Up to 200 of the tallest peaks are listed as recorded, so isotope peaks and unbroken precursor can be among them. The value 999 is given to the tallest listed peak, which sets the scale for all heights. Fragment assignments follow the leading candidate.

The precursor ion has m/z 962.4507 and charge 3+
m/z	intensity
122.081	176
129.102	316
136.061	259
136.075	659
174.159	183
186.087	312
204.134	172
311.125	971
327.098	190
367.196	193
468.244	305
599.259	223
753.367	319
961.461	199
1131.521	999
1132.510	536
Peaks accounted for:
204.134: y2 +GK
367.196: y3 +Y
468.244: y4 +T
1131.521: y11
186.087: b2 +NA
129.102: y1-H2O
136.075: Imm-Y
Best match: NASNNSLDNRYTYAGIGGTYGEVTYGK
Probability correct: 60%
Competing matches: other (prob. 40%)
Neutral mass: 2884.330 Da

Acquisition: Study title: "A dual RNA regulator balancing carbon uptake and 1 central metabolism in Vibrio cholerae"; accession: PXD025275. The sample was obtained from Vibrio cholerae O1 biovar El Tor str. N16961. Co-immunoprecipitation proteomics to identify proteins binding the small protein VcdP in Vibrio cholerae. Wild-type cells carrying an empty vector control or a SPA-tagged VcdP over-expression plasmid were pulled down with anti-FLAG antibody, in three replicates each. Sample conditions: material: cell lysate immunoprecipitate; genotype: wild type with empty vector control; treatment: anti-FLAG pull-down; medium: LB; time: mid-log phase. Digestion protease: trypsin. How were the spectra acquired? On Q Exactive Plus, using HCD.